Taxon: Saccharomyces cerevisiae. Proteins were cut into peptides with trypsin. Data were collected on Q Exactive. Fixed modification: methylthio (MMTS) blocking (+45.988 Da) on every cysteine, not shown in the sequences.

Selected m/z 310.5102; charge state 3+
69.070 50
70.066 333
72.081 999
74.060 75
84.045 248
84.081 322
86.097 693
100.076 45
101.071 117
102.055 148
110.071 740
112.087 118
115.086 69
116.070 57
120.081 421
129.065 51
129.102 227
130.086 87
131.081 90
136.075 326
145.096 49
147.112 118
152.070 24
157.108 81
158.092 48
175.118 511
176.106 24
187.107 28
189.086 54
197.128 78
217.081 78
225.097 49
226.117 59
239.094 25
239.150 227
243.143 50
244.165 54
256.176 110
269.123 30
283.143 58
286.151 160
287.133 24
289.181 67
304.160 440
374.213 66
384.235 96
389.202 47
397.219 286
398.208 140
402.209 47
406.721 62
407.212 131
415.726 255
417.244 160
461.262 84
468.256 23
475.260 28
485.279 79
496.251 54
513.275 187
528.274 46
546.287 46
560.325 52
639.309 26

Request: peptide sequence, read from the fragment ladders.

The precursor is at m/z 310.5102, its charge is 3+, and its neutral mass is 928.509 Da.

Series: y; read from: C-terminus; start: water plus a proton (19.018):
y1 175.118: +156.100 = R
y2 304.160: +129.042 = E
y3 417.244: +113.084 = L/I
y4 546.287: +129.043 = E
What remains between the final y ion and the whole peptide (MH+)? 383.23 = a gap that this step does not resolve

In the b series, reading runs from the N-terminus and begins at a proton (1.007):
b2 256.176: +255.169 = a gap (could be R + V, in either order)
b3 384.235: +128.059 = Q
b4 513.275: +129.040 = E
(MH+ - H2O) less the final b ion: 398.23 = a gap that this step does not resolve

Reading, N- to C-terminus: [gap 255.169]QELER (unresolved stretches are given as masses). L is written for L/I.

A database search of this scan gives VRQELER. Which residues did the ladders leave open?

Gap 255.169 -> VR (255.170)
Whole peptide: calculated 928.509 Da, measured 928.509.

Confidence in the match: 99%
Annotated peaks: [(175.118, "y1"), (304.160, "y2"), (417.244, "y3"), (546.287, "y4"), (415.726, "y6(2+)"), (256.176, "b2"), (384.235, "b3"), (513.275, "b4"), (157.108, "y1-H2O"), (158.092, "y1-NH3"), (286.151, "y2-H2O"), (287.133, "y2-NH3"), (528.274, "y4-H2O"), (406.721, "y6-H2O(2+)"), (407.212, "y6-NH3(2+)"), (239.150, "b2-NH3"), (120.081, "b2-NH3(2+)"), (496.251, "b4-NH3"), (485.279, "a4"), (72.081, "Imm-V"), (84.045, "Imm-E-H2O"), (86.097, "Imm-L/I"), (101.071, "Imm-Q"), (102.055, "Imm-E"), (112.087, "Imm-R-NH3")]